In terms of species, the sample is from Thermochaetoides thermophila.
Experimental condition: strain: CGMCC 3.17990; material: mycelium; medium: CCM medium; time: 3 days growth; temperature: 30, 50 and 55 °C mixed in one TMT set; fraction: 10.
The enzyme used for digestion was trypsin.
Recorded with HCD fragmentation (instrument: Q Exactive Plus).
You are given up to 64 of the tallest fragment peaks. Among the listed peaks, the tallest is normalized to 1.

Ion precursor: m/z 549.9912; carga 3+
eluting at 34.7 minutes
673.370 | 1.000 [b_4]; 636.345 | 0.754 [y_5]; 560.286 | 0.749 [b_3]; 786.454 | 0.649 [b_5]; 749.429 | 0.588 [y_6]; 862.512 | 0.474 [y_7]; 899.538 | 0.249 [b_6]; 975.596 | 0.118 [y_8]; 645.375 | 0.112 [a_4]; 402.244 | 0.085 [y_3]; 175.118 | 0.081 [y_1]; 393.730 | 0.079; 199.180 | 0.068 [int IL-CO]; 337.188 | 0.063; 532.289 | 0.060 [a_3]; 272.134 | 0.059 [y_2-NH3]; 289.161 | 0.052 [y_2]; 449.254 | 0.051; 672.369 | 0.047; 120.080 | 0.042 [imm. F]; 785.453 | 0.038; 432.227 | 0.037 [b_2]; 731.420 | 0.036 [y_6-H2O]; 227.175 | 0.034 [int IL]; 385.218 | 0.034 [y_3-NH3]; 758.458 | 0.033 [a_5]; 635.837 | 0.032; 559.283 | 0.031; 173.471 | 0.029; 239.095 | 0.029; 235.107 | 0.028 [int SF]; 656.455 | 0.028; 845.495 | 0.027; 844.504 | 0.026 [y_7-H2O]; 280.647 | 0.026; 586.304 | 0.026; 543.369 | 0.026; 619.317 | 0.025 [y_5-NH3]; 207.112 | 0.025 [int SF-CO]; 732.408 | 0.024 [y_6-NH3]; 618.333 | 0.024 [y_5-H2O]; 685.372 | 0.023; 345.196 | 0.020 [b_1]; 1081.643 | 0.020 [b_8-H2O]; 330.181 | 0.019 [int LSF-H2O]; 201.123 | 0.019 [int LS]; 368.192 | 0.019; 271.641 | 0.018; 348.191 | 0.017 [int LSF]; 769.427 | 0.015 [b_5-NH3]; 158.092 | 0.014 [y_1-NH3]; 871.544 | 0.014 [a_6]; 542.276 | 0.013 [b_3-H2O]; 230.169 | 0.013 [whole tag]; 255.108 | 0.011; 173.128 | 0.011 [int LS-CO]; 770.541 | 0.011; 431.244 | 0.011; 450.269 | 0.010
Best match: [+229.1629]-DSQILLLSFLNR (prob. 99%)
Chemical formula: C72[13C]4H127N18[15N]O21; Share of listed intensity explained: 90%; Backbone bonds with an ion: 10 of 11; Protein: chitin synthase (CTHT_0030060, G0S3N8); Protein's organism: Chaetomium thermophilum; Neutral mass: 1646.952 Da